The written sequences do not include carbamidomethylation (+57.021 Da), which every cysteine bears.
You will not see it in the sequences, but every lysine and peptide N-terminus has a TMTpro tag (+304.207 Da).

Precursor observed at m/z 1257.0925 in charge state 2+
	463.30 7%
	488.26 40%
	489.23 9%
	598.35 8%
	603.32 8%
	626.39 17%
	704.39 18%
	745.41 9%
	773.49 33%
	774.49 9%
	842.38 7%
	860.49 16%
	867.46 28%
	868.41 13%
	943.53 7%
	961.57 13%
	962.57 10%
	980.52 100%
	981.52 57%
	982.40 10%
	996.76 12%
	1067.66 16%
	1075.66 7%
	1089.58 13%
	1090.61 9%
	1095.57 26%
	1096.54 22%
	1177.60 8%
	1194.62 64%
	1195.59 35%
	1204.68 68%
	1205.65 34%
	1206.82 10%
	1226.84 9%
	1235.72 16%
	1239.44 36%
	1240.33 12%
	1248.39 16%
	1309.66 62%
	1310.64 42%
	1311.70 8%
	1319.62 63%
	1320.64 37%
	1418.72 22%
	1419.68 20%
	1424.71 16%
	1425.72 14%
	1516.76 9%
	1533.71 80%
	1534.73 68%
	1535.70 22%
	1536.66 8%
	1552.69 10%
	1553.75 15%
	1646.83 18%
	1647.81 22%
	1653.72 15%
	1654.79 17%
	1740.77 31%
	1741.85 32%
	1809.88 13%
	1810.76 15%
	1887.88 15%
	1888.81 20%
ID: GTYFSTQDDVDLYTDSEPR, secure, 99%
Calculated mass: 2512.1566 Da
Explained intensity: 88%
Protein: Spermatogenesis-associated protein 2 (SPATA2, Q9UM82)
Protein positions: 326-344
Identified fragments: 488.26 (y4), 603.32 (y5), 704.39 (y6), 867.46 (y7), 980.52 (y8), 1095.57 (y9), 1194.62 (y10), 1309.66 (y11), 1424.71 (y12), 1552.69 (y13), 1653.72 (y14), 1740.77 (y15), 1887.88 (y16), 463.30 (b2), 626.39 (b3), 773.49 (b4), 860.49 (b5), 961.57 (b6), 1089.58 (b7), 1204.68 (b8), 1319.62 (b9), 1418.72 (b10), 1533.71 (b11), 1646.83 (b12), 1809.88 (b13), 1177.60 (y10-NH3), 1067.66 (y18-H2O++), 842.38 (b5-H2O), 943.53 (b6-H2O), 1516.76 (b11-NH3), 745.41 (a4), 1248.39 (prec-H2O++), 489.23 (y4 iso1), 774.49 (b4 iso1), 868.41 (y7 iso1), 981.52 (y8 iso1), 1090.61 (b7 iso1), 1096.54 (y9 iso1), 1195.59 (y10 iso1), 1205.65 (b8 iso1), 1310.64 (y11 iso1), 1320.64 (b9 iso1), 1419.68 (b10 iso1), 1425.72 (y12 iso1), 1534.73 (b11 iso1), 1647.81 (b12 iso1), 1654.79 (y14 iso1), 1741.85 (y15 iso1), 1810.76 (b13 iso1), 1888.81 (y16 iso1)

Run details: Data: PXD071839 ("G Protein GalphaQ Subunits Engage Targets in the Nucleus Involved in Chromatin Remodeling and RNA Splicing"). This sample is of Homo sapiens origin. Conditions of this sample: strain: HEK293A; material: cells; extract: streptavidin pulldown of biotinylated proteins; multiplexed conditions: Galphaq(Q209L)-TurboID, Galphaq(wild type)-TurboID, TurboID-CaaX control. The protease here was trypsin. Precursors were fragmented using CID; instrument: Orbitrap Fusion. Fragments were measured at unit resolution, so match them within 0.5 m/z.